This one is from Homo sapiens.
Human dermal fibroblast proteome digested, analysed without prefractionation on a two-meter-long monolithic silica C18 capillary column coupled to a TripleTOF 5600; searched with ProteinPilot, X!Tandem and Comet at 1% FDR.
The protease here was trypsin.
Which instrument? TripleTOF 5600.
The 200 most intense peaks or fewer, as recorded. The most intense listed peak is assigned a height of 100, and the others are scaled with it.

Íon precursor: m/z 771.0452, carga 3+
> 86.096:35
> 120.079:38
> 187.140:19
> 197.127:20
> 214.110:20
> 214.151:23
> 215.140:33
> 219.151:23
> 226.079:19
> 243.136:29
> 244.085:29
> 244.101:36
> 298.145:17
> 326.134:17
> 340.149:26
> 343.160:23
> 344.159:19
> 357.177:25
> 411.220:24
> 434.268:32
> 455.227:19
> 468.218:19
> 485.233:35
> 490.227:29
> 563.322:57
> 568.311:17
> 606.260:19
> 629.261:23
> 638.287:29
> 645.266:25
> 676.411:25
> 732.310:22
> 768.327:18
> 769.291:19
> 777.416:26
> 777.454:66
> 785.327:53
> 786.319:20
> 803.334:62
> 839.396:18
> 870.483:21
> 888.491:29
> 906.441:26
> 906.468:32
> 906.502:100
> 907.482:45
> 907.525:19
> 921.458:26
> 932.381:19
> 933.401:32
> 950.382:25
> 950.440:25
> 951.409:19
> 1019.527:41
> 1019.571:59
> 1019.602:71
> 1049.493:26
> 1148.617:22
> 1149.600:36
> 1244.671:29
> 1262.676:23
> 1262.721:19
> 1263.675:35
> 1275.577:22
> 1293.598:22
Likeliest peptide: QLDQC(cam)SAFVNEIETIESSLK (90%)
Mass error: +3.8 ppm
Matched intensity: 31%
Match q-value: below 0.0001
Source protein: Utrophin (UTRN, P46939)
Residues: 1055-1074
Taxon: Homo sapiens
Peak identities: 86.096 (L/I immonium), 120.079 (F immonium), 340.149 (b3-17), 343.160 (internal-VNE), 357.177 (b3), 434.268 (y4), 468.218 (b4-17), 485.233 (b4), 490.227 (internal-FVNE), 645.266 (b5), 732.310 (b6), 785.327 (b7-18), 786.319 (b7-17), 803.334 (b7), 906.468 (y8), 932.381 (b8-18), 1019.571 (y9), 1049.493 (b9), 1148.617 (y10)